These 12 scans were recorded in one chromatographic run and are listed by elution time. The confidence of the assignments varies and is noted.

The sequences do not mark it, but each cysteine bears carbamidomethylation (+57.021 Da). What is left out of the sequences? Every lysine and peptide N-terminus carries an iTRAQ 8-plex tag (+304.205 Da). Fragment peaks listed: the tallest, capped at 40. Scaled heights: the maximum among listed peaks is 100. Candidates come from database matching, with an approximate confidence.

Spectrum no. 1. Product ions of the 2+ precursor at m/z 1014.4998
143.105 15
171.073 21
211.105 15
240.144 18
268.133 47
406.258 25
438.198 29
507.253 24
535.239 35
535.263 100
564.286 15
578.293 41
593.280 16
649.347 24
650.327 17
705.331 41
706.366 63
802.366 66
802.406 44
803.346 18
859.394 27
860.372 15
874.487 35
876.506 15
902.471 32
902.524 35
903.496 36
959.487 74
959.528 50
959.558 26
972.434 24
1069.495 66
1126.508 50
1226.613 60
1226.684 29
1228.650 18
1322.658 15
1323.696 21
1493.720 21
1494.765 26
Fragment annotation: none made
Leading candidate: unassigned
Precursor neutral mass: 2026.985 Da

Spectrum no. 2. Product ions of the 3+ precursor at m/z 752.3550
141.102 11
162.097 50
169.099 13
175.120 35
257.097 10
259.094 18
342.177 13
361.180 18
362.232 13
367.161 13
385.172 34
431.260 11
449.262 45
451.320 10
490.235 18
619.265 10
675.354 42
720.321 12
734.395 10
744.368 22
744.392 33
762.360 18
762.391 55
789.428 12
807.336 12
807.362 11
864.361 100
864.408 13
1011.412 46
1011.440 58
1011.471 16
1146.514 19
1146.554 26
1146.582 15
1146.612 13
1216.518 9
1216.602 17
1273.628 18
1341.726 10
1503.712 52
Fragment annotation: none made
Leading candidate: none found
Precursor neutral mass: 2254.043 Da

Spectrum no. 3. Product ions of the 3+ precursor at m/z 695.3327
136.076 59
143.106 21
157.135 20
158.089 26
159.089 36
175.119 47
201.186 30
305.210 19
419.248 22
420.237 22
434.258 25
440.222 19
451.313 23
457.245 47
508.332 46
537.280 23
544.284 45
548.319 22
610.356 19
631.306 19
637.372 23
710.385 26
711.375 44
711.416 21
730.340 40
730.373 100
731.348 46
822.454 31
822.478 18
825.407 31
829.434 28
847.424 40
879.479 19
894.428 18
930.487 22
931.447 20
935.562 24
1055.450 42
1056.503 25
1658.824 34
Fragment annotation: none made
Leading candidate: unidentified
Precursor neutral mass: 2082.976 Da

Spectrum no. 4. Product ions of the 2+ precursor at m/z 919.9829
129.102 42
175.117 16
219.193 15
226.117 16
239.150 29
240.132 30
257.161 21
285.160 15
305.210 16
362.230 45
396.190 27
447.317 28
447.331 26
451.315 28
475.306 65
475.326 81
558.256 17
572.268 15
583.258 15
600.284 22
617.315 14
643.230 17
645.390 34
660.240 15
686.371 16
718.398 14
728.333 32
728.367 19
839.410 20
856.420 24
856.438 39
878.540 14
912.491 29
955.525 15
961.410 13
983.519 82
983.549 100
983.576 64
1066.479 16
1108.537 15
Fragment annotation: none made
Leading candidate: no peptide assigned
Precursor neutral mass: 1837.951 Da

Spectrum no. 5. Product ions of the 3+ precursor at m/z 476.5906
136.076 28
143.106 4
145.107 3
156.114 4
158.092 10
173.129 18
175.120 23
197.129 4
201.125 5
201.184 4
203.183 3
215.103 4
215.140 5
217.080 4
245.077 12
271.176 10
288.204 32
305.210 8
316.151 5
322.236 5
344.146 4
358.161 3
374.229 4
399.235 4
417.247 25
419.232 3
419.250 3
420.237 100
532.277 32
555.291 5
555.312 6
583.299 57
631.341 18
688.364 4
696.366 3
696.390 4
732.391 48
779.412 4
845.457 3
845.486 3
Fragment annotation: none made
Leading candidate: unassigned
Precursor neutral mass: 1426.750 Da

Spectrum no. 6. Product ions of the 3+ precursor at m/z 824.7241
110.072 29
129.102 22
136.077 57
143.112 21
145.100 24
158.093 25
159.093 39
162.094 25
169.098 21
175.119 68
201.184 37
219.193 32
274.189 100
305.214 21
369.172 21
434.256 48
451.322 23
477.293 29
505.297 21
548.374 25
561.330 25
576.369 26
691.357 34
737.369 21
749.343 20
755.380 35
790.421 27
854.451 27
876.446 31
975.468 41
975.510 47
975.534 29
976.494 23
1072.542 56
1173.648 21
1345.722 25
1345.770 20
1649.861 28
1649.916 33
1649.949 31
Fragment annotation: none made
Leading candidate: no reliable match
Precursor neutral mass: 2471.150 Da

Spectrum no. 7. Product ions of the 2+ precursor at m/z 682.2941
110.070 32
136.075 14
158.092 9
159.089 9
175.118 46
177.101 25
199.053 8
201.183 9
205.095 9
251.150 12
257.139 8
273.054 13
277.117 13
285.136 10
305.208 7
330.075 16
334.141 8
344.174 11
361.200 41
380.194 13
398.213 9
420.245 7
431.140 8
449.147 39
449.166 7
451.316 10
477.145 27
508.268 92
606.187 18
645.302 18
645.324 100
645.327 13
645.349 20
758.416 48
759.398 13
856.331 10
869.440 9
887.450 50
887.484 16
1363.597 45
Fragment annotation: none made
Leading candidate: unassigned
Precursor neutral mass: 1362.574 Da

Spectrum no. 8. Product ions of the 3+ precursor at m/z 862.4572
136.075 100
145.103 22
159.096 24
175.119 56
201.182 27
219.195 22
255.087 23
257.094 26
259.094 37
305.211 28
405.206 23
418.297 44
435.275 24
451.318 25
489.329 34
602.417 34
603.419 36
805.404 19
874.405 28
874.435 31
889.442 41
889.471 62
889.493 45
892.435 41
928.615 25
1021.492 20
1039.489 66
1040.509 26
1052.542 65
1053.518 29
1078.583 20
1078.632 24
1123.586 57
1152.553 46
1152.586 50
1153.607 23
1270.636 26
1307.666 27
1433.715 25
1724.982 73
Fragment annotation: none made
Leading candidate: no reliable match
Precursor neutral mass: 2584.350 Da

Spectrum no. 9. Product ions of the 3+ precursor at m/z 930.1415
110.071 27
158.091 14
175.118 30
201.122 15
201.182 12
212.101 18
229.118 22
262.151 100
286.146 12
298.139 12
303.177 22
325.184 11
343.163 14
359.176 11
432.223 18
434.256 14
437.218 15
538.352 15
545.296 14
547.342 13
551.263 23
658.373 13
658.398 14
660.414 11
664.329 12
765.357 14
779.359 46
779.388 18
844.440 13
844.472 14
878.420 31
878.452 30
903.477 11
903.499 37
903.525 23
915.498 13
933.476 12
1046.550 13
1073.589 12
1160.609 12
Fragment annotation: 175.118: y1, 262.151: y2, 158.091: y1-NH3
Leading candidate: NNCLLLGQVDLSSM(+15.99)ASIRSFSR, probability 0.50; or LWWPGSEQAGSWLPGERVGESR, probability 0.15; or other, probability 0.35
Precursor neutral mass: 2787.403 Da

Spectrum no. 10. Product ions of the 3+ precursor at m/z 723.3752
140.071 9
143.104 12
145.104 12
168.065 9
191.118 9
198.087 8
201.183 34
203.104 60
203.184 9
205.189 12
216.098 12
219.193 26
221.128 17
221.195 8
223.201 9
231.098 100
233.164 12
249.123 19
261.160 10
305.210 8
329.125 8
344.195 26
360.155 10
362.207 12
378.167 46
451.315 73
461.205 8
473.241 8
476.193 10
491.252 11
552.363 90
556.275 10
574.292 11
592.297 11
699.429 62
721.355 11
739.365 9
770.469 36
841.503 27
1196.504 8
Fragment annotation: none made
Leading candidate: no confident match
Precursor neutral mass: 2167.104 Da

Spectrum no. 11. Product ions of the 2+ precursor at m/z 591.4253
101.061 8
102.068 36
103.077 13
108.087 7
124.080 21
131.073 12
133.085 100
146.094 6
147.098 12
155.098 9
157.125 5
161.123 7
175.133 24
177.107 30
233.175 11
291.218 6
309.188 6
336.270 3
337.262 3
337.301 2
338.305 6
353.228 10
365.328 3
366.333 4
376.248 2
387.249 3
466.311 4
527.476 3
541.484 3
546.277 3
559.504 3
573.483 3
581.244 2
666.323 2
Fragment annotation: none made
Leading candidate: unidentified
Precursor neutral mass: 1180.836 Da

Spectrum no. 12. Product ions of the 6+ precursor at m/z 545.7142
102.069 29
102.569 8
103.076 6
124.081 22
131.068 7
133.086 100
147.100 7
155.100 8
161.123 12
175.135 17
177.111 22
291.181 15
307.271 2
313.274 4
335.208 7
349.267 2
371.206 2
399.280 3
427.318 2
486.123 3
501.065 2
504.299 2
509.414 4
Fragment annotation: none made
Leading candidate: unassigned
Precursor neutral mass: 3268.242 Da

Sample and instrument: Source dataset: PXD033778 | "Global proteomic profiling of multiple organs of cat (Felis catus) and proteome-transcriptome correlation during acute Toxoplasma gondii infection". Taxonomy: Felis catus. Peptides were produced with trypsin as the protease. Spectra from TripleTOF 5600.